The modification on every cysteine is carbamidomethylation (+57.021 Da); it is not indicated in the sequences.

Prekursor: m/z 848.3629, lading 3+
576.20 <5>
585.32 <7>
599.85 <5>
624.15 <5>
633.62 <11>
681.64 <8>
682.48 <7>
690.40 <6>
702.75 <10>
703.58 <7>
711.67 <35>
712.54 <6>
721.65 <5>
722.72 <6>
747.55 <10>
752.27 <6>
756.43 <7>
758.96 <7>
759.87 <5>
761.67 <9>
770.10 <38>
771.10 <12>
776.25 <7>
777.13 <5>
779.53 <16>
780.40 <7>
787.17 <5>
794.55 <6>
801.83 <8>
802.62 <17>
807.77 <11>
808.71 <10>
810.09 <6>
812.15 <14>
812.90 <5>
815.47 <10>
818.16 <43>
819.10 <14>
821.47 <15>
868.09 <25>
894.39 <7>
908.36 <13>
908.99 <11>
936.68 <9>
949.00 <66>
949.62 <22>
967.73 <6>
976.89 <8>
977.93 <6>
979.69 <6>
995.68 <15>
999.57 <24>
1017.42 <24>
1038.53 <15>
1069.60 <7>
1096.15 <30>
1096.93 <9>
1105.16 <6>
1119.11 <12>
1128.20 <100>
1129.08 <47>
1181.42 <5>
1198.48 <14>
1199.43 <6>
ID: CKPCPVAQSAM[+15.9949]VCGSDGHSYTSK
Probability correct: 0.99
Error: -1.6 ppm
Explained intensity: 27%
Interpreted peaks: 585.32 -> y5, 599.85 -> y11(2+), 779.53 -> y7, 780.40 -> y7 iso1, 801.83 -> y15(2+), 894.39 -> y8, 999.57 -> y19(2+), 1038.53 -> y10, 1096.15 -> b20-18(2+), 1105.16 -> b20(2+), 1128.20 -> y21(2+), 1198.48 -> y11, 1199.43 -> y11 iso1

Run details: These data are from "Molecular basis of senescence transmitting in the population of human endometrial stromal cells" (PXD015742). Organism of origin: Homo sapiens. Experimental condition: strain: endometrial stromal cells from menstrual blood; material: conditioned medium (secretome); treatment: sublethal H2O2 oxidative stress (senescent); time: 7 days after oxidative stress; medium: serum-free DMEM/F12, 16 h conditioning. Digest: trypsin. The instrument in this experiment was LTQ Orbitrap Velos. Fragment m/z values are accurate only to about 0.5.